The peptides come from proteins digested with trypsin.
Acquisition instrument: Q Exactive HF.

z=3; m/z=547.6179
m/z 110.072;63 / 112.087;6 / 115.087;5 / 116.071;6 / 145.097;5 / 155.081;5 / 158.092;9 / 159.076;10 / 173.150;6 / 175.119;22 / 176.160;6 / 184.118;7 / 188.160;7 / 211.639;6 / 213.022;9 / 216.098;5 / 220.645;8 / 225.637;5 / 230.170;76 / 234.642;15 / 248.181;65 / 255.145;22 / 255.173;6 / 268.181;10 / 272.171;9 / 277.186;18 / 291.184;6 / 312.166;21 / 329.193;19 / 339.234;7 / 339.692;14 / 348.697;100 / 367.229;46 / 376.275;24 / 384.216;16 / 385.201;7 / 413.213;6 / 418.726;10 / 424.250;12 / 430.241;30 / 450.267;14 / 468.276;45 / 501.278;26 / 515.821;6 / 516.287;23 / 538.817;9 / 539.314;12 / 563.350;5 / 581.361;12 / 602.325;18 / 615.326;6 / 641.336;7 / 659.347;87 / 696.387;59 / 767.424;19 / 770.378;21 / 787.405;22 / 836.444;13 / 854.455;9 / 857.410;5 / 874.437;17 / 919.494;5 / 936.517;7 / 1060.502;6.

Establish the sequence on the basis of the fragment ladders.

The precursor ion at m/z 547.6179 carries charge 3+, so its neutral mass is 1639.832 Da.

y-ion ladder, read starting at the C-terminus, from H2O plus a proton (19.018):
y1 175.119: +156.101 = R
y2 272.171: +97.052 = P
y3 329.193: +57.022 = G
y4 430.241: +101.048 = T
y5 501.278: +71.037 = A
y6 602.325: +101.047 = T
y7 659.347: +57.022 = G
y8 787.405: +128.058 = Q
y9 874.437: +87.032 = S
y ion 1060.502: +186.065 = a gap that fits W, or A + D, or E + G (order open)
From: last y ion; to: whole peptide (MH+); difference: 580.34 = an unresolved gap

With a proton (1.007) as the starting point, the b ladder from the N-terminus reads:
b1 367.229: +366.222 = H with the terminal +229.16
b2 468.276: +101.047 = T
b3 581.361: +113.085 = L/I
b4 696.387: +115.026 = D
b5 767.424: +71.037 = A
b6 854.455: +87.031 = S

The match is [TMT6plex]-HTLDASQGTATGPR (calculated mass 1639.848 Da). Caveat: nothing in these steps tells L from I.

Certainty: 0.99
Identified fragments: 110.072 imm H; 112.087 imm R-NH3; 155.081 int. GP; 158.092 y1-NH3; 159.076 int. AS; 175.119 y1; 184.118 b1(2+); 216.098 int. SQ; 225.637 b2-H2O(2+); 230.170 cleaved tag; 234.642 b2(2+); 255.145 y2-NH3; 272.171 y2; 291.184 b3(2+); 312.166 y3-NH3; 329.193 y3; 339.234 a1; 339.692 b4-H2O(2+); 348.697 b4(2+); 367.229 b1; 384.216 b5(2+); 385.201 y8-H2O(2+); 413.213 y4-NH3; 418.726 b6-H2O(2+); 430.241 y4; 450.267 b2-H2O; 468.276 b2; 501.278 y5; 563.350 b3-H2O; 581.361 b3; 602.325 y6; 641.336 y7-H2O; 659.347 y7; 696.387 b4; 767.424 b5; 770.378 y8-NH3; 787.405 y8; 836.444 b6-H2O; 854.455 b6; 857.410 y9-NH3; 874.437 y9; 1060.502 y11